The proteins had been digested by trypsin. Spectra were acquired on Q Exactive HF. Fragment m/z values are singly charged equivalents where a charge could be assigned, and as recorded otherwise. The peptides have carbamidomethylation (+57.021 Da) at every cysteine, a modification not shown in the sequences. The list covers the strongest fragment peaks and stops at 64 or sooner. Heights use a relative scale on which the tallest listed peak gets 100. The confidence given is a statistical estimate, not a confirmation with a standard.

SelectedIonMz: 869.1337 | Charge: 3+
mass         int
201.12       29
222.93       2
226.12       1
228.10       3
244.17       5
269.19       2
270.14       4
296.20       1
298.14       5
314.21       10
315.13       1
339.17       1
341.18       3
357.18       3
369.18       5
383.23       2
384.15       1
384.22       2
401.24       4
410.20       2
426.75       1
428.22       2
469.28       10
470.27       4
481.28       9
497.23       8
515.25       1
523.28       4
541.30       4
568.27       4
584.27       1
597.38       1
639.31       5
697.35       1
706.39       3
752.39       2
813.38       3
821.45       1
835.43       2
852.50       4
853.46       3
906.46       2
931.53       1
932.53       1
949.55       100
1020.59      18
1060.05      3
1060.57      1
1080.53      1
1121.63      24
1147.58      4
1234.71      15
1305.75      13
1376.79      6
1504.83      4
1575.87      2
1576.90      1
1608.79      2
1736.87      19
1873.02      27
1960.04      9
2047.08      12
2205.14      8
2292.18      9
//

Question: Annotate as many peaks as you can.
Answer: 244.17 [y2 +PK] | 469.28 [y4 +PQ] | 597.38 [y5 +K] | 852.50 [y8 +PSA] | 426.75 [y8++] | 949.55 [y9 +P] | 1020.59 [y10 +A] | 1121.63 [y11 +T] | 1234.71 [y12 +L] | 1305.75 [y13 +A] | 1376.79 [y14 +A] | 1504.83 [y15 +Q] | 1575.87 [y16 +A] | 1873.02 [y19 +PAE] | 1960.04 [y20 +S] | 2047.08 [y21 +S] | 2205.14 [y23 +SA] | 2292.18 [y24 +S] | 201.12 [b2 +SL] | 314.21 [b3 +L] | 401.24 [b4 +S] | 931.53 [y9-H2O] | 932.53 [y9-NH3] | 296.20 [b3-H2O] | 383.23 [b4-H2O] | 541.30 [b6-H2O] | 1736.87 [b19-NH3] | 1060.05 [b23-H2O++] | 226.12 [PQ internal] | 270.14 [TAP internal] | 298.14 [PAE internal] | 369.18 [PAEA internal] | 384.22 [QAAL internal] | 481.28 [PPSAK internal] | 497.23 [PAEAQ internal] | 568.27 [PAEAQA internal]

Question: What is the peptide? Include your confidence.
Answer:
* SLLSSASSPAEAQAALTAPPSAKPQPK | 0.99